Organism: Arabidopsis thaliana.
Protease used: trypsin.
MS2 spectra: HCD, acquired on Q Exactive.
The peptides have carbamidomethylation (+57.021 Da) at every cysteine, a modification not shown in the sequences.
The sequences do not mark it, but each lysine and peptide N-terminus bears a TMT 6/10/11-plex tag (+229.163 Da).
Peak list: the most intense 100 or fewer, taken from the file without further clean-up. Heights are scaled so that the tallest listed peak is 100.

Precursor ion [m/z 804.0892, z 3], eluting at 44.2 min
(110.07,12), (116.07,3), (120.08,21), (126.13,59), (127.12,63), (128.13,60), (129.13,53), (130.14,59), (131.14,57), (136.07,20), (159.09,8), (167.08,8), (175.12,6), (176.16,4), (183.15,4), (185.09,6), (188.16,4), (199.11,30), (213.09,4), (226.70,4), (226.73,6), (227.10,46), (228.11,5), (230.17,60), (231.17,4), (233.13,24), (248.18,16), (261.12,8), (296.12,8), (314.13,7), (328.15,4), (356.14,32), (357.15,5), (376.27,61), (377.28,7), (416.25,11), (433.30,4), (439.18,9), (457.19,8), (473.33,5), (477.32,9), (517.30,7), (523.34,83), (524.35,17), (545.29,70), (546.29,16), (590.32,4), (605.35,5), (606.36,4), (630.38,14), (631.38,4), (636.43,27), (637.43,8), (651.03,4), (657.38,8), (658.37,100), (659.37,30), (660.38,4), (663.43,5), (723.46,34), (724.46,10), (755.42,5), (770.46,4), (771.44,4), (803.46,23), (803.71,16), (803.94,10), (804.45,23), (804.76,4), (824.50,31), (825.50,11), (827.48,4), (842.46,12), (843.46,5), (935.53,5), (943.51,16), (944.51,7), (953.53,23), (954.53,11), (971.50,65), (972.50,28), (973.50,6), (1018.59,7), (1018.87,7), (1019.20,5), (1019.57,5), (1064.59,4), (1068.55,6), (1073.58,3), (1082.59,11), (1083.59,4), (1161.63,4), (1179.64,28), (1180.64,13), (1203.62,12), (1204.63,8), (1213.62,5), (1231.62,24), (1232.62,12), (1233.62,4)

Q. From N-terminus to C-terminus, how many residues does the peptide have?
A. Its length is 16 residues.

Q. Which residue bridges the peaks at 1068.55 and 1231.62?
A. A gap of 163.07 fits tyrosine (Y), residue mass 163.06.

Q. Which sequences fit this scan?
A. WEIPSEPYPEETSLFK
Posterior probability: 99%
Other candidates: none in contention

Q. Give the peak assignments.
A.
376.27  y1
523.34  y2
636.43  y3
723.46  y4
824.50  y5
1082.59  y7
1179.64  y8
590.32  y8(2+)
416.25  b1
545.29  b2
658.37  b3
755.42  b4
842.46  b5
971.50  b6
1068.55  b7
1231.62  b8
935.53  y6-18
1064.59  y7-18
1161.63  y8-18
1213.62  b8-18
517.30  a2
630.38  a3
943.51  a6
1203.62  a8
167.08  int(PS-18)
185.09  int(PS)
199.11  int(EP-28)
227.10  int(EP)
233.13  int(PY-28)
261.12  int(PY)
296.12  int(PSE-18)
314.13  int(PSE)
356.14  int(PEE)
457.19  int(PEET)
120.08  imm F
136.07  imm Y
159.09  imm W
230.17  intact tag
126.13  reporter ion
127.12  reporter ion
128.13  reporter ion
129.13  reporter ion
130.14  reporter ion
131.14  reporter ion
228.11  int(EP) iso1
231.17  intact tag iso1
357.15  int(PEE) iso1
377.28  y1 iso1
524.35  y2 iso1
546.29  b2 iso1
631.38  a3 iso1
637.43  y3 iso1
659.37  b3 iso1
660.38  b3 iso2
724.46  y4 iso1
825.50  y5 iso1
843.46  b5 iso1
944.51  a6 iso1
972.50  b6 iso1
973.50  b6 iso2
1083.59  y7 iso1
1180.64  y8 iso1
1204.63  a8 iso1
1232.62  b8 iso1
1233.62  b8 iso2

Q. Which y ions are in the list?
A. y1, y2, y3, y4, y5, y7 and y8.

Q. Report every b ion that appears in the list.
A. b1, b2, b3, b4, b5, b6, b7 and b8.

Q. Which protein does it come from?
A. Alpha-amylase 3, chloroplastic (AMY3, Q94A41), residues 317 to 332; the same sequence is also encoded elsewhere (other genes: 1).

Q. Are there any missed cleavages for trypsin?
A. Zero missed sites.